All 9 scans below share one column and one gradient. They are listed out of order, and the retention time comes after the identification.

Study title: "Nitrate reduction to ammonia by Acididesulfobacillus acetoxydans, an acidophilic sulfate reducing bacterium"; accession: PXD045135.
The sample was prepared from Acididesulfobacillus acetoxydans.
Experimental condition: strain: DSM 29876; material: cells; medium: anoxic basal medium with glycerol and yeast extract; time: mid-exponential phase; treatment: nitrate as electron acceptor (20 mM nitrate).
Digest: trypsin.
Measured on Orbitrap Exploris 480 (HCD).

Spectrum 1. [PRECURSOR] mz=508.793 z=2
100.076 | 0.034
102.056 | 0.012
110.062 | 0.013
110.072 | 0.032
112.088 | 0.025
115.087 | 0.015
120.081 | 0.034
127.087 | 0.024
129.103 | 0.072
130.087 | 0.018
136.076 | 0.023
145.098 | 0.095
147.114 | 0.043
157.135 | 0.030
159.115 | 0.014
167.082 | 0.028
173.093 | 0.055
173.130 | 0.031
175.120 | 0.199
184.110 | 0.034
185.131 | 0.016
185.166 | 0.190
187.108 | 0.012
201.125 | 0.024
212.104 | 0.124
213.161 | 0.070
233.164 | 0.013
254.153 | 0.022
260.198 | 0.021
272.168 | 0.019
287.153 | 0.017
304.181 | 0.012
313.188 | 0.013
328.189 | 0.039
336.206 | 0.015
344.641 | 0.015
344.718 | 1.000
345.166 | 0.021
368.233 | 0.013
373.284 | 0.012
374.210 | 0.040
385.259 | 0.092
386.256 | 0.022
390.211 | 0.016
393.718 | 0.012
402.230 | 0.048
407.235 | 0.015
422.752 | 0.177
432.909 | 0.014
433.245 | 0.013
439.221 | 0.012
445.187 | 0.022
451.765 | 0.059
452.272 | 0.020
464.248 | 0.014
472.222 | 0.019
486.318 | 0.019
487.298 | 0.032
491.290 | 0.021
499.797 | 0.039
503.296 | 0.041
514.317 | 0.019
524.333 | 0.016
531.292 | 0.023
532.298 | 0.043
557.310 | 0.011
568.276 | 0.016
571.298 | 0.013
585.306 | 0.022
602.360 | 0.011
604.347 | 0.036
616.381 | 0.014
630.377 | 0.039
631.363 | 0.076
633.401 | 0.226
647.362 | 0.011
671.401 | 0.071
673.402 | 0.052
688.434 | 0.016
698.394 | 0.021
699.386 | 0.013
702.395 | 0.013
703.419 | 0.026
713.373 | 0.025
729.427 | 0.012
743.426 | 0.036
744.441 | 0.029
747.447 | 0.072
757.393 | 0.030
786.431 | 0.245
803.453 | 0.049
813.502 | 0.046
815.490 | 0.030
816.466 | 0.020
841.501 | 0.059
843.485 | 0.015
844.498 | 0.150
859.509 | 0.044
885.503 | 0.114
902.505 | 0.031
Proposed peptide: ATPNPYLLK
How sure: high
Could also be: none found
Interpreted peaks:
y5+	633.401
y7++	422.752
y7+	844.498
a2+	145.098
y1-H2O+	129.103
y6+	747.447
b2+	173.093
y1+	147.114
b7+	757.393
Y immonium	136.076
y2+	260.198
y1-NH3+	130.087
y3+	373.284
tR = 19.0 min

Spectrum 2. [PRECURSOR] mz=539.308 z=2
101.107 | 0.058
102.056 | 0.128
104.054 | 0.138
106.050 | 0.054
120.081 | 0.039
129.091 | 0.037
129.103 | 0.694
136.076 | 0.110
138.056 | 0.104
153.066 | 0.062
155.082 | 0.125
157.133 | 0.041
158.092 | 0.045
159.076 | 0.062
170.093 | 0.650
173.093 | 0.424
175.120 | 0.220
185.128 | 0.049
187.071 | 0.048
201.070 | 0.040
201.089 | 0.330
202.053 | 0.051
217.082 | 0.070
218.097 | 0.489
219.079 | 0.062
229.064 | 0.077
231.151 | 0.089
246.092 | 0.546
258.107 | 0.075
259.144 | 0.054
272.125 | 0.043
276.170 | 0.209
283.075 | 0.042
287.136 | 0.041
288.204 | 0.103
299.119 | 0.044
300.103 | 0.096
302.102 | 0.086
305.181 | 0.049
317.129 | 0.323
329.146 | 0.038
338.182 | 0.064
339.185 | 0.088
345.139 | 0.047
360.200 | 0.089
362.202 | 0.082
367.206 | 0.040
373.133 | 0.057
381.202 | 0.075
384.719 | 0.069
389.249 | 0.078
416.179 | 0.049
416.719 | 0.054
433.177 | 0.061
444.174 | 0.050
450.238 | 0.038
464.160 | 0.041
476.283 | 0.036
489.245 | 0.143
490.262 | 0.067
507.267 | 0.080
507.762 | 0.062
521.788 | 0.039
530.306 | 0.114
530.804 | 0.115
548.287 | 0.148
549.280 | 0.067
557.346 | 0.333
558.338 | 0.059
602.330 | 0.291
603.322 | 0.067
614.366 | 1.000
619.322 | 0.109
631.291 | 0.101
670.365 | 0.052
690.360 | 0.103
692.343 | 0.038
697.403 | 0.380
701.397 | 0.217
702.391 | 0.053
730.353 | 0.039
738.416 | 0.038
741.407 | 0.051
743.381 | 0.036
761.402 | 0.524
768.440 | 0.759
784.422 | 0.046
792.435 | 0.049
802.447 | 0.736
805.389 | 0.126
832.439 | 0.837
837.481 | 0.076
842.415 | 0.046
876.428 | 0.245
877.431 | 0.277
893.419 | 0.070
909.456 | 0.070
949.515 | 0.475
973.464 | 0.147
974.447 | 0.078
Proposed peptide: KFTVIEANR
How sure: high
Could also be: none found
Interpreted peaks:
y7+	802.447
y8+	949.515
y5+	602.330
y1+	175.120
y6+	701.397
b2+	276.170
y4+	489.245
E immonium	102.056
parent-H2O++ isotope	530.804
parent-H2O++	530.306
y3+	360.200
a1+	101.107
b2-NH3+	259.144
y1-NH3+	158.092
F immonium	120.081
tR = 11.6 min

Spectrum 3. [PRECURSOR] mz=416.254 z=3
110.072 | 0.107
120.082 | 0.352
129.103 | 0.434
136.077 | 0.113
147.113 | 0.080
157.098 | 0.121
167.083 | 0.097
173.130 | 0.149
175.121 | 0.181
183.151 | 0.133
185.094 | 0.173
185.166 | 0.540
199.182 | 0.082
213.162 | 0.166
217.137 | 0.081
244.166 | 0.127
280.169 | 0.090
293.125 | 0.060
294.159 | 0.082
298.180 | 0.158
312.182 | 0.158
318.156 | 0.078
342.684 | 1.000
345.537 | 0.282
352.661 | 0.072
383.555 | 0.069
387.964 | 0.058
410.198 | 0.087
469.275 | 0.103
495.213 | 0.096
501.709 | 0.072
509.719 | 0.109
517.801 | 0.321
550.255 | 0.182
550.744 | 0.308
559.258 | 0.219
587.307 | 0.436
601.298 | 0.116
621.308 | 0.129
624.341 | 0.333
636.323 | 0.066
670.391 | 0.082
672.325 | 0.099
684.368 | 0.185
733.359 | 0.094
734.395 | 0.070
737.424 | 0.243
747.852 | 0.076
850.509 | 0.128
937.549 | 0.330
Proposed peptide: VLPSLLGYKEK
How sure: high
Could also be: none found
Interpreted peaks:
a2+	185.166
y1-H2O+	129.103
y5+	624.341
y8+	937.549
y9++	517.801
y9+++	345.537
y6+	737.424
b2+	213.162
internal LPS	298.180
y7+	850.509
Y immonium	136.077
y8++	469.275
internal LPS-H2O	280.169
y1+	147.113
tR = 22.4 min

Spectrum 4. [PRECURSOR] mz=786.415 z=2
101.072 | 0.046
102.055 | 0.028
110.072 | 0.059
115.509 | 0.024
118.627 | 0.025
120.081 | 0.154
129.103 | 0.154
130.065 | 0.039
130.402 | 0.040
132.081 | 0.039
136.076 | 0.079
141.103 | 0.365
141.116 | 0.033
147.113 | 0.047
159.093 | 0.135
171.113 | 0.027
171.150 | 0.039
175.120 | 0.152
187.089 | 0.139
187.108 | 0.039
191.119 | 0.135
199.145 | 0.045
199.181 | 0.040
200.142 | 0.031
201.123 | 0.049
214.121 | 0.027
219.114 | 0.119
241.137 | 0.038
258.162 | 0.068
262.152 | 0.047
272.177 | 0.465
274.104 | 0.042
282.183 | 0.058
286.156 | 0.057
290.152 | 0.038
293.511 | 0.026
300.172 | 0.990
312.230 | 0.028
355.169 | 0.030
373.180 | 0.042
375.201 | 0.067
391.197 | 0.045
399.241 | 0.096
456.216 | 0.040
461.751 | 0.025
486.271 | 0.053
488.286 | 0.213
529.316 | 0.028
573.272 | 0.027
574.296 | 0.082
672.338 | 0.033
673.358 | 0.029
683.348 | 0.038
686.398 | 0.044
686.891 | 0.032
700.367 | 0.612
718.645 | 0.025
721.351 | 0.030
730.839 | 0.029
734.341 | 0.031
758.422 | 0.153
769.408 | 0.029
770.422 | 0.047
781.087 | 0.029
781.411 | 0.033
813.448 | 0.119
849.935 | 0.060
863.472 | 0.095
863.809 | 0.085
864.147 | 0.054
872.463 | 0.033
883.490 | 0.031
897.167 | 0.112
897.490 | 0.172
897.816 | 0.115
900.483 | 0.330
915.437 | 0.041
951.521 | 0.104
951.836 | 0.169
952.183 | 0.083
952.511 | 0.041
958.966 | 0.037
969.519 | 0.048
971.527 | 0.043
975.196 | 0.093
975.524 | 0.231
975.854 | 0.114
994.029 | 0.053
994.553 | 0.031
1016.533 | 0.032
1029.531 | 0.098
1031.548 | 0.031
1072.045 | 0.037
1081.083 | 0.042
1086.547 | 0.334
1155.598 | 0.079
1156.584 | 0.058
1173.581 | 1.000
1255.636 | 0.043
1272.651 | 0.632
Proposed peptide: LWVSGESLPDIAER
How sure: high
Could also be: none found
Interpreted peaks:
y11+	1173.581
b2+	300.172
y12+	1272.651
y6+	700.367
a2+	272.177
y10+	1086.547
y8+	900.483
y4+	488.286
y1+	175.120
W immonium	159.093
y7+	813.448
y9+	1029.531
b3+	399.241
y3+	375.201
y2-H2O+	286.156
b4+	486.271
internal SL	201.123
internal SGE	274.104
internal VS	187.108
b8+	872.463
b6+	672.338
y13-NH3++	721.351
E immonium	102.055
tR = 30.7 min

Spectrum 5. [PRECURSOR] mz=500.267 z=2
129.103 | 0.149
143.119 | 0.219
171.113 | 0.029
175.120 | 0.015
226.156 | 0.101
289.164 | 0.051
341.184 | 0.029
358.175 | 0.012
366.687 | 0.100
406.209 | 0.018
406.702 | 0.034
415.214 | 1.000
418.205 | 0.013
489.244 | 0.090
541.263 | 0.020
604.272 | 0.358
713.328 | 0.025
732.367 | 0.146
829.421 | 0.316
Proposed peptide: GIPKDAENR
How sure: high
Could also be: none found
Interpreted peaks:
y7++	415.214
y5+	604.272
y7+	829.421
a2+	143.119
y6+	732.367
internal PK	226.156
y6++	366.687
y4+	489.244
y2+	289.164
y7-NH3++	406.702
b2+	171.113
internal PKD	341.184
internal PKDAE	541.263
y7-H2O++	406.209
y1+	175.120
y3+	418.205
y6-NH3++	358.175
tR = 5.7 min

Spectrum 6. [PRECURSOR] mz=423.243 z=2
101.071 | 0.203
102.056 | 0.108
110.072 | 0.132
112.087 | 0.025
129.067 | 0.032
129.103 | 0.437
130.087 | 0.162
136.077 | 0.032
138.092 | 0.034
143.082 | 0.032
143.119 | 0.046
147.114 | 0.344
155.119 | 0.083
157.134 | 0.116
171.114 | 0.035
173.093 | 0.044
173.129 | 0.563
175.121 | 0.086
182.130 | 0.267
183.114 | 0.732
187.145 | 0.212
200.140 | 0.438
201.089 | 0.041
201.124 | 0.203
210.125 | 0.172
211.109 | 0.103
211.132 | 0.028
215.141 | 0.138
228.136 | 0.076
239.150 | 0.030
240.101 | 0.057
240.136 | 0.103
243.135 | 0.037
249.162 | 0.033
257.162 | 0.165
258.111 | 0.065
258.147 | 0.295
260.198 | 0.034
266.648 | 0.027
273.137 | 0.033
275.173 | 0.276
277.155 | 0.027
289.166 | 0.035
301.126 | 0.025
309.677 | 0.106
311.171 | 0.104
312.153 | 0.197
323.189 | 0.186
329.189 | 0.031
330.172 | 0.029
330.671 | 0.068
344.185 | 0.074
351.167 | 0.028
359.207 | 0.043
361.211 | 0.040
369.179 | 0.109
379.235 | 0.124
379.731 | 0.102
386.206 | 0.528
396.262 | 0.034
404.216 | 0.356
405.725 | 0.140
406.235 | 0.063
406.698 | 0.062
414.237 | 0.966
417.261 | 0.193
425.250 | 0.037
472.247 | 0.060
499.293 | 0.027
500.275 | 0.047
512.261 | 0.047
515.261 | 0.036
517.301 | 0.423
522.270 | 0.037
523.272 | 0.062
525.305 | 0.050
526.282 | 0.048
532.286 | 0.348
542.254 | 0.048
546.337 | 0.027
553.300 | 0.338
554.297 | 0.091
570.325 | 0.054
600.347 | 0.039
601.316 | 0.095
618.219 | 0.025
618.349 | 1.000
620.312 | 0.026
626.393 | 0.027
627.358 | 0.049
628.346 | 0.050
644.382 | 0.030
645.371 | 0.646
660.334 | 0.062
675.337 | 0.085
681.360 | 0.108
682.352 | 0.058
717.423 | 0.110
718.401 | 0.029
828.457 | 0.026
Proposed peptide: QVTLEQK
How sure: high
Could also be: none found
Interpreted peaks:
y5+	618.349
parent-H2O++	414.237
internal VT-H2O	183.114
internal VT-CO	173.129
y3-H2O+	386.206
a2+	200.140
y1-H2O+	129.103
y4+	517.301
y3+	404.216
y1+	147.114
b5-H2O+	553.300
y2-NH3+	258.147
y2+	275.173
internal TL-CO	187.145
a1+	101.071
internal VT	201.124
b3-NH3+	312.153
b2-H2O+	210.125
y2-H2O+	257.162
y1-NH3+	130.087
internal TL	215.141
y6+	717.423
b6-H2O+	681.360
E immonium	102.056
y5++	309.677
b3-H2O+	311.171
b2-NH3+	211.109
b2+	228.136
internal TLE	344.185
internal EQ	258.111
internal EQ-H2O	240.101
y4-NH3+	500.275
internal LE	243.135
y4-H2O+	499.293
tR = 7.4 min

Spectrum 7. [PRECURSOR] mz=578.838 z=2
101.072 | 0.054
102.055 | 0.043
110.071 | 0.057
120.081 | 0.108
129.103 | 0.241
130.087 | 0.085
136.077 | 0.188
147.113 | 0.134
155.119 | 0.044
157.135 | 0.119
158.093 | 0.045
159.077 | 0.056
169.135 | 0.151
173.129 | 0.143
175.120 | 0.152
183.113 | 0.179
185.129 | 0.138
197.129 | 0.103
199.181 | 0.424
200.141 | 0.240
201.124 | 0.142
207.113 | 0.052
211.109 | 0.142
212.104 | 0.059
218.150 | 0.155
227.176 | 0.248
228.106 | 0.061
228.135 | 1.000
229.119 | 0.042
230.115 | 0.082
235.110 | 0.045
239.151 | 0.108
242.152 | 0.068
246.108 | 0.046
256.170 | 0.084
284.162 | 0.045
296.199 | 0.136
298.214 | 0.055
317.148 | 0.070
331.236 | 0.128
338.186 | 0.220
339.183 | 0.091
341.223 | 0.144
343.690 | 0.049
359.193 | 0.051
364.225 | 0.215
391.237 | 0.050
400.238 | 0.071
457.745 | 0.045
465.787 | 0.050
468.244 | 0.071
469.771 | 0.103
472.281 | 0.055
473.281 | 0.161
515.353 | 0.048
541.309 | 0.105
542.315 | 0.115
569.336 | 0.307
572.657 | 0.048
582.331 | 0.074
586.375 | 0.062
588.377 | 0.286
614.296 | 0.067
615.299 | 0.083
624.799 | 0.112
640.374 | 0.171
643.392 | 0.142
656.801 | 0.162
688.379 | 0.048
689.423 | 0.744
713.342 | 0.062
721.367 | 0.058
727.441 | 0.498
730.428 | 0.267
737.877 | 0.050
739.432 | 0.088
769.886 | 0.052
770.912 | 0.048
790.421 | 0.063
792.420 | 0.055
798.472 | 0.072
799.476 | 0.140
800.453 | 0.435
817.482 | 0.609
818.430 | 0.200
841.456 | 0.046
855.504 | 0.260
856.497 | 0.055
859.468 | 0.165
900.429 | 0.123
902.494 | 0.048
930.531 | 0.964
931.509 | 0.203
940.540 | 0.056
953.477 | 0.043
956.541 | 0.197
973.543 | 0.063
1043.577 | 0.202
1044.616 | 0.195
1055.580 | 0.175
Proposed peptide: LSTGAPDIAALK
How sure: high
Could also be: none found
Interpreted peaks:
y7+	727.441
y9+	855.504
y1-H2O+	129.103
y7++	364.225
y11+	1043.577
y10+	956.541
b2-H2O+	183.113
a2+	173.129
b2+	201.124
y1+	147.113
y3+	331.236
y10-H2O++	469.771
y1-NH3+	130.087
y8+	798.472
b4+	359.193
y5+	515.353
b3-H2O+	284.162
Probable second peptide in the scan: ILAESGIGAGLR (2+, m/z 578.84): y1+ 175.120, b2+ 227.176, b3+ 298.214, y5+ 473.281, y7+ 643.392, y8+ 730.428, y9+ 859.468
tR = 22.4 min

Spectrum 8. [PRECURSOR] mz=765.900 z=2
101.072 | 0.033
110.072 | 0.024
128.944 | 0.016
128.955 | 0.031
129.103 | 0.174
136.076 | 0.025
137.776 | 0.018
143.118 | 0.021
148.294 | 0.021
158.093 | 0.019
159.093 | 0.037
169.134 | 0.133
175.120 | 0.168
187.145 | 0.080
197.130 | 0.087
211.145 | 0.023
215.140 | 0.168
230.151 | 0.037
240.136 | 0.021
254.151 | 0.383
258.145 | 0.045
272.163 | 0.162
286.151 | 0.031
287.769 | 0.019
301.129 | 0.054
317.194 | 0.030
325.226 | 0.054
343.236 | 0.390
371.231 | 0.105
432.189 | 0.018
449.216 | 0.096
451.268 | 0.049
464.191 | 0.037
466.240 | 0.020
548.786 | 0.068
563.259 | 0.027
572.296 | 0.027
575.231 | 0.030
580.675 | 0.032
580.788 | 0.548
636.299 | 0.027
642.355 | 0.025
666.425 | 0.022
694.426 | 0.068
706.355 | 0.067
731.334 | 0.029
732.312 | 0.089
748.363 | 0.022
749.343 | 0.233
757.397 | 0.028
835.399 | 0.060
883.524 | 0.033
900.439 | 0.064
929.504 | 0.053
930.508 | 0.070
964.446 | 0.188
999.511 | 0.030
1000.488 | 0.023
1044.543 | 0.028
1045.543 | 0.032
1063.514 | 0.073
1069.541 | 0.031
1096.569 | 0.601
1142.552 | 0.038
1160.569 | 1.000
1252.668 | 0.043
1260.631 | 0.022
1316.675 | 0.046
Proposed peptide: LTGVPVEEM(+15.99)LEAAR
How sure: high
Could also be: none found
Interpreted peaks:
y10+	1160.569
y10-CH4SO+	1096.569
y10++	580.788
a4+	343.236
b3-H2O+	254.151
y8+	964.446
y1+	175.120
b2+	215.140
b3+	272.163
b4+	371.231
b2-H2O+	197.130
a2+	187.145
y9+	1063.514
y10-CH4SO++	548.786
y6+	706.355
y7+	835.399
internal TGV	258.145
y12-CH4SO+	1252.668
y10-H2O+	1142.552
y3+	317.194
y9-CH4SO+	999.511
internal TGV-H2O	240.136
y1-NH3+	158.093
tR = 24.8 min

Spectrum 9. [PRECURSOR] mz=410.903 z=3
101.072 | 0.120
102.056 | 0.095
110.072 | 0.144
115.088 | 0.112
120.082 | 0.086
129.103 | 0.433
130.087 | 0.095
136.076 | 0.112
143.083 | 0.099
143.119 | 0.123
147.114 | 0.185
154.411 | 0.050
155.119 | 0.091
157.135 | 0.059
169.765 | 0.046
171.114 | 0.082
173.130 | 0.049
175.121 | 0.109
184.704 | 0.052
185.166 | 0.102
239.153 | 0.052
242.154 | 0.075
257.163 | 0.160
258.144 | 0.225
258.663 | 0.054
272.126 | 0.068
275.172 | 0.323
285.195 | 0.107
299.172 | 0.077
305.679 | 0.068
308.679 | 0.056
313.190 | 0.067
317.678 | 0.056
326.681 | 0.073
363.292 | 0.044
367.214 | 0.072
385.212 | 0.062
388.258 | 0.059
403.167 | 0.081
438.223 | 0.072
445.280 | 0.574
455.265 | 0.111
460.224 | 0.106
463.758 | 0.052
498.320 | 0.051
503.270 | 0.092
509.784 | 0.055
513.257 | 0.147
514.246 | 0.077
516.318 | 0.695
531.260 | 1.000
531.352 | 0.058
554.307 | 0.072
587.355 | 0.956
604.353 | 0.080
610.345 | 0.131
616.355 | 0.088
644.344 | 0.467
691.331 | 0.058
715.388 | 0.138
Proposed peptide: KMAEAIAAGIQK
How sure: high
Could also be: none found
Interpreted peaks:
b5+	531.260
y6+	587.355
y5+	516.318
y4+	445.280
b6+	644.344
y1-H2O+	129.103
y2+	275.172
y2-NH3+	258.144
y1+	147.114
y2-H2O+	257.163
b5-H2O+	513.257
b7+	715.388
internal GI-CO	143.119
Q immonium	101.072
internal AA-CO	115.088
b4+	460.224
internal AA	143.083
y1-NH3+	130.087
E immonium	102.056
a5+	503.270
a6+	616.355
internal GI	171.114
internal MAEA	403.167
internal GIQ	299.172
internal IQ	242.154
internal AEA	272.126
internal IAAG	313.190
internal AEAI	385.212
y3+	388.258
y5++	258.663
tR = 13.1 min